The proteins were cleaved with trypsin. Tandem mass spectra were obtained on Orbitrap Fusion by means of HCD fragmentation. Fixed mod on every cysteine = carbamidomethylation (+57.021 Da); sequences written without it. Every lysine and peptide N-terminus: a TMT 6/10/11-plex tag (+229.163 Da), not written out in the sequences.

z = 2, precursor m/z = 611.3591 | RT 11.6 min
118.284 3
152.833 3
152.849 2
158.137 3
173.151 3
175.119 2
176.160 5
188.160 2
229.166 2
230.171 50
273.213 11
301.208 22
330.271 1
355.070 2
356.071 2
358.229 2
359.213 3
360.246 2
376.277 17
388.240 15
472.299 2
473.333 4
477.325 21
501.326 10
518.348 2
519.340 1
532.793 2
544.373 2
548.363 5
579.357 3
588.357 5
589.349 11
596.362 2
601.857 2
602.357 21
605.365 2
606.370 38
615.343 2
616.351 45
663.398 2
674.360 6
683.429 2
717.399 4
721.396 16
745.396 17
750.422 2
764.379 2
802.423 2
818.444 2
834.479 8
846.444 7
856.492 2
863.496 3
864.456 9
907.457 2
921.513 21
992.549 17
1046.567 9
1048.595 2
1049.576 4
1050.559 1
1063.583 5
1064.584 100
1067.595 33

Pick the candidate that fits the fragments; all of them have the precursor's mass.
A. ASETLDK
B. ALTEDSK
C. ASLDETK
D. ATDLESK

C

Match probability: 98%
Identified fragments:
230.171  whole tag
616.351  b4
606.370  y3
301.208  b1
921.513  y6
602.357  p-H2O^2
477.325  y2
376.277  y1
745.396  b5
721.396  y4
388.240  b2
273.213  a1
501.326  b3
834.479  y5
846.444  b6
588.357  y3-H2O
473.333  a3
717.399  a5
360.246  a2
818.444  a6